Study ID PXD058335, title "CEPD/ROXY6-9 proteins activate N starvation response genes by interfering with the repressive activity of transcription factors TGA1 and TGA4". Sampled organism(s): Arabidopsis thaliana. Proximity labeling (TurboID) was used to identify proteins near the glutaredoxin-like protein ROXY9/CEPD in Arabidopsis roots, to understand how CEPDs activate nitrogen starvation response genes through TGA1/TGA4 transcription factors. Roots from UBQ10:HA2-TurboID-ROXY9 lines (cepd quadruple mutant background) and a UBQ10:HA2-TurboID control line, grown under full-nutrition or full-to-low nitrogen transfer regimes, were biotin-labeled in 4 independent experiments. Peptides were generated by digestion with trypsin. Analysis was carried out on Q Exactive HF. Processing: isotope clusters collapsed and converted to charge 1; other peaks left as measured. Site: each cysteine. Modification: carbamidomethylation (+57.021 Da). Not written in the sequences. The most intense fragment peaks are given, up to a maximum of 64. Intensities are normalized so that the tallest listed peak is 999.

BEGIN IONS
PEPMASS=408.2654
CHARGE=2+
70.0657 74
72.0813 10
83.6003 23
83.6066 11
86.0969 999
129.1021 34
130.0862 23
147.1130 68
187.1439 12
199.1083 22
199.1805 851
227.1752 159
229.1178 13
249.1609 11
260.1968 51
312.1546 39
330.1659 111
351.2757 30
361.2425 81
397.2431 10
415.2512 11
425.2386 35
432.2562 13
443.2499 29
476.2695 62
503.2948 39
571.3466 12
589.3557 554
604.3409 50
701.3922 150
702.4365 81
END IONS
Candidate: LILDTIK
Certainty: 0.98
Also possible: none
Elemental formula: C38H70N8O11; Share of listed intensity explained: 86%; Bond coverage: 6 of 6; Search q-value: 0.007; Observed mass: 814.516 Da
Identified fragments: 86.0969 [imm(L/I)]; 199.1805 [a2]; 589.3557 [y5]; 227.1752 [b2]; 330.1659 [internal LDT]; 361.2425 [y3]; 702.4365 [y6]; 147.1130 [y1]; 476.2695 [y4]; 260.1968 [y2]; 312.1546 [internal LDT-18]; 129.1021 [y1-18]; 443.2499 [internal ILDT]; 130.0862 [y1-17]; 229.1178 [internal LD]; 571.3466 [y5-18]